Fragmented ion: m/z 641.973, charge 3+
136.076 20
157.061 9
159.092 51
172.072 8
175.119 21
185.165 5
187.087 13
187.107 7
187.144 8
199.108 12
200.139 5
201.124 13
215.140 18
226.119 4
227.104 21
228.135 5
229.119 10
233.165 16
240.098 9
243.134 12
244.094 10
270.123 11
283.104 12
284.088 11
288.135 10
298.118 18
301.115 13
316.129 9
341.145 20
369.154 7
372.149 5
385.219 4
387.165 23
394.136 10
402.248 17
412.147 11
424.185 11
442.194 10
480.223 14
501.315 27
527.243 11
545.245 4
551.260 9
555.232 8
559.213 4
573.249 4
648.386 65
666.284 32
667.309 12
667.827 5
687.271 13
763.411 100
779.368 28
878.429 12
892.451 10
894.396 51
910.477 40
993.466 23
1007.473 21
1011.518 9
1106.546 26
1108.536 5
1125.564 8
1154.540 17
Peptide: EWAWPENTFDFVNLR
Certainty: 99%
Modifications: none
Elemental formula: C91H122N22O25
Theoretical neutral mass: 1922.8951 Da
Bonds covered: 11 of 14
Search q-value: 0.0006
Precursor neutral mass: 1922.897 Da
Assignments: y(6) (763.411) | y(5) (648.386) | immonium W (159.092) | y(7) (910.477) | y(4) (501.315) | b(3) (387.165) | int. PE (227.104) | y(1) (175.119) | int. PEN (341.145) | b(2)-H2O (298.118) | y(3) (402.248) | int. PE-CO (199.108) | a(2) (288.135) | y(7)-H2O (892.451) | int. EN (244.094) | int. PENT (442.194) | b(2) (316.129) | y(8) (1011.518) | b(4)-H2O (555.232) | y(9) (1125.564) | b(3)-H2O (369.154) | int. NL (228.135) | y(9)-NH3 (1108.536) | int. NL-CO (200.139) | y(11)-NH3^2 (667.827) | b(4) (573.249) | y(3)-NH3 (385.219)

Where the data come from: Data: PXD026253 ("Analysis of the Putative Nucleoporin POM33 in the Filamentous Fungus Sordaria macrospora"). Sampled organism(s): Sordaria macrospora. Recorded for this sample: material: mycelium; medium: biomalt maize medium (BMM), liquid; time: 3 days growth; extract: anti-TagRFP-T pulldown, in-gel tryptic digest. The sample was digested using trypsin. The data come from Q Exactive HF. Fragments with a clear isotope pattern were recalculated as singly charged ions.